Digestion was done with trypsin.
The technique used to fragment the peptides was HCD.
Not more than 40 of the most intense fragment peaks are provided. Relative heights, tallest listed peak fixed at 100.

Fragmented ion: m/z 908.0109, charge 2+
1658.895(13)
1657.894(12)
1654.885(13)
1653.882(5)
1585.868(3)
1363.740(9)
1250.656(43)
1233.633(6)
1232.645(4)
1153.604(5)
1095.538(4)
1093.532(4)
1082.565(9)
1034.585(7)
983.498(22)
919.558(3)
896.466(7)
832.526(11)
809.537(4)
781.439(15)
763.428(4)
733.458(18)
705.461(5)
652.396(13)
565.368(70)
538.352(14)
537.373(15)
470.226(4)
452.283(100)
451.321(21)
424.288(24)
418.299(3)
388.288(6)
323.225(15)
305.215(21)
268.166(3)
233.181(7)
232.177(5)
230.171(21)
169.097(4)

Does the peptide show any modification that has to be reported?
Yes, list a TMTpro tag on the N-terminus and a TMTpro tag on K11.

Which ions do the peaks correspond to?
y1 +K[TMTpro] 451.32
y2 +S 538.35
y3 +N 652.40
y4 +E 781.44
y5 +D 896.47
y6 +S 983.50
y7 +V 1082.57
y8 +A 1153.60
y9 +P 1250.66
y10 +L 1363.74
b1 +[TMTpro]-F 452.28
b2 +L 565.37
b4 +PA 733.46
b5 +V 832.53
b6 +S 919.56
b7 +D 1034.59
y4-18 763.43
y9-18 1232.65
y9-17 1233.63
a1 424.29
a2 537.37
a4 705.46
PA internal 169.10
PAV internal 268.17
PAVSD internal 470.23
whole tag 305.22

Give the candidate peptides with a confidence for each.
  [TMTpro]-FLPAVSDENSK[TMTpro] - 99%

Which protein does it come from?
28S rRNA (cytosine(4447)-C(5))-methyltransferase (NOP2, P46087, Homo sapiens), residues 31 to 41.